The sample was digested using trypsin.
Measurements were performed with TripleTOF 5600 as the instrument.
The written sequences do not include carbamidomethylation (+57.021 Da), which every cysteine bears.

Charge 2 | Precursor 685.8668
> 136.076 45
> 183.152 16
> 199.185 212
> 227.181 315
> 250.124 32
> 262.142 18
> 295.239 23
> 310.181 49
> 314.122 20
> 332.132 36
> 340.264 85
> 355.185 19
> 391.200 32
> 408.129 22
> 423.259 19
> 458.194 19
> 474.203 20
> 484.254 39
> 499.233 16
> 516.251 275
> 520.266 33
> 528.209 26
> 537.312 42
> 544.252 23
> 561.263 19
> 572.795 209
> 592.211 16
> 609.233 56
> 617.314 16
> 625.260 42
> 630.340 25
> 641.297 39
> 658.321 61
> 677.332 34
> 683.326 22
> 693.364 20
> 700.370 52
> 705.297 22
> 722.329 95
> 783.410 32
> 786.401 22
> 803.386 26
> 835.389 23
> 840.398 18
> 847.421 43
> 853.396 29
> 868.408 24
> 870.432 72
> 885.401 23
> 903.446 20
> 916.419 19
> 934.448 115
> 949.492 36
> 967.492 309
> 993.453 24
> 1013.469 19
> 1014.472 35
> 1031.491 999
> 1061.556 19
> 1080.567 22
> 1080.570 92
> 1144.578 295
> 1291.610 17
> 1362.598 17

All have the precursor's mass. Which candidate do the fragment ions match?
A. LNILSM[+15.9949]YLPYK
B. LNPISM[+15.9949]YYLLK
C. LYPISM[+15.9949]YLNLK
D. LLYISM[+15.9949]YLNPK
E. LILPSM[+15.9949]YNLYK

It's E: LILPSM[+15.9949]YNLYK. b and y ions matched in the spectrum: 2 for A, 1 for B, 0 for C, 5 for D and 13 for E.

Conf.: 0.99
Identified fragments:
ion	m/z
y8	1031.491
b2	227.181
y8-CH4SO	967.492
y9	1144.578
y8++	516.251
a2	199.185
y9++	572.795
y7	934.448
int. PSM[+15.9949]YNL	722.329
y9-CH4SO	1080.570
b3	340.264
y7-CH4SO	870.432
int. PSM[+15.9949]YN	609.233
y5	700.370
y2	310.181
Imm-Y	136.076
y6	847.421
y4	537.312
y8-CH4SO++	484.254
int. PSM[+15.9949]	332.132
y8-NH3	1014.472
y4-NH3	520.266
int. YNL	391.200
y6-CH4SO	783.410
y5-NH3	683.326
int. PSM[+15.9949]-H2O	314.122
y3	423.259
y7-H2O	916.419
y8-H2O	1013.469
b9	1061.556